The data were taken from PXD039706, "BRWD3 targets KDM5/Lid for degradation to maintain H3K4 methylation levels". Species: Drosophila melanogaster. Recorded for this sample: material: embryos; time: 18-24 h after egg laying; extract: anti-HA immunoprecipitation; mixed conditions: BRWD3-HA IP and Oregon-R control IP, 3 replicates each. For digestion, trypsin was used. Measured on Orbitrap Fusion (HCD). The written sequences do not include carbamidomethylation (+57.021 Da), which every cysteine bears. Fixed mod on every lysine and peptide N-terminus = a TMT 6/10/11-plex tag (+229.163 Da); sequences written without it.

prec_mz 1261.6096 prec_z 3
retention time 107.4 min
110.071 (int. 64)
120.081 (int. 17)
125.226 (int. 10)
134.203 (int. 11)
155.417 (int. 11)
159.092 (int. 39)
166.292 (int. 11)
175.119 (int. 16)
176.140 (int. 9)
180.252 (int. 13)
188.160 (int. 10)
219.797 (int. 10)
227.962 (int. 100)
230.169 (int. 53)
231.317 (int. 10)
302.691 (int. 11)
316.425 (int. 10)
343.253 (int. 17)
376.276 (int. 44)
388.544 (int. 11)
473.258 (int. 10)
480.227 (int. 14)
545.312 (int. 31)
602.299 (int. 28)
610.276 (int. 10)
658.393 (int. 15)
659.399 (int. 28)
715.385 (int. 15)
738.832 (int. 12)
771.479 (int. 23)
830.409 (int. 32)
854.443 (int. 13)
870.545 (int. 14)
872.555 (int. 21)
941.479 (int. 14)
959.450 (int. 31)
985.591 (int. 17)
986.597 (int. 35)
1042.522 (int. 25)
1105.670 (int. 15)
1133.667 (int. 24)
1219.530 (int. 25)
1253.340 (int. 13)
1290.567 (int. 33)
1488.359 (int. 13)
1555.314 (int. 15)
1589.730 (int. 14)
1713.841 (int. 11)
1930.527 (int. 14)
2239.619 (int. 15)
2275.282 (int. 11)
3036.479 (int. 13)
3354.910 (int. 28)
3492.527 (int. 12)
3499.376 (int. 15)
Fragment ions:
immonium H 110.071
immonium F 120.081
immonium W 159.092
whole tag 230.169
y1 376.276
b2 473.258
b3 602.299
b4 715.385
b5 830.409
y5 854.443
y6 941.479
b6 959.450
y7 1042.522
b8 1219.530
b9 1290.567
b11 1589.730
Proposed sequence: ENEIDEMEAWLGSSHIEGIEELTSSEFDK (fairly high)
Mods: only the fixed ones
Mass error: +3.9 ppm
Matched intensity: 40%
Cleavages seen: 12 of 28
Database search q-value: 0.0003
From protein: GH05942p (DmTOM1, Q9VSZ1)